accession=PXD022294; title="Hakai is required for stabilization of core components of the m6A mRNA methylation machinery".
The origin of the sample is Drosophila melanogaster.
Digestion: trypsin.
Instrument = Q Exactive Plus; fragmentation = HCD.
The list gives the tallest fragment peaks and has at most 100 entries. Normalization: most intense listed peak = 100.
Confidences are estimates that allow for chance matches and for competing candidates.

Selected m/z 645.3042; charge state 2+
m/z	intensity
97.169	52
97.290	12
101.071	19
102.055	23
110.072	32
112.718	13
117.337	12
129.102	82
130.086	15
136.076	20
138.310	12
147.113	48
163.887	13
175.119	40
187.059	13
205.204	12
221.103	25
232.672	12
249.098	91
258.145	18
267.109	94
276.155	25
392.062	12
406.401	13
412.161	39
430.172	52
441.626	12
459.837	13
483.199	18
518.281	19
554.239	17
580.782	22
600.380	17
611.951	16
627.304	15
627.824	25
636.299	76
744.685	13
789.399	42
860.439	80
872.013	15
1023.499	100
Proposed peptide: EHYAAAEIQ[+0.9840]EK
Match probability: 98%
Lower-ranked matches: -
PTMs: deamidation on Q9
Precursor error: +0.2 ppm
Cleavages seen: 7 of 10
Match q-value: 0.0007
Protein match: Spectrin alpha chain (alpha-Spec, P13395)
Residues: 434-444
Residues the ladder does not order: A5-E7, I8-Q9
Labelled peaks:
y1	147.113
y2	276.155
y4	518.281
y7	789.399
y8	860.439
y9	1023.499
y10++	580.782
b2	267.109
b3	430.172
y1-H2O	129.102
y1-NH3	130.086
y2-H2O	258.145
b2-H2O	249.098
b3-H2O	412.161
b4-H2O	483.199
b5-H2O	554.239
a1	102.055
parent-H2O++	636.299
immonium H	110.072
immonium Y	136.076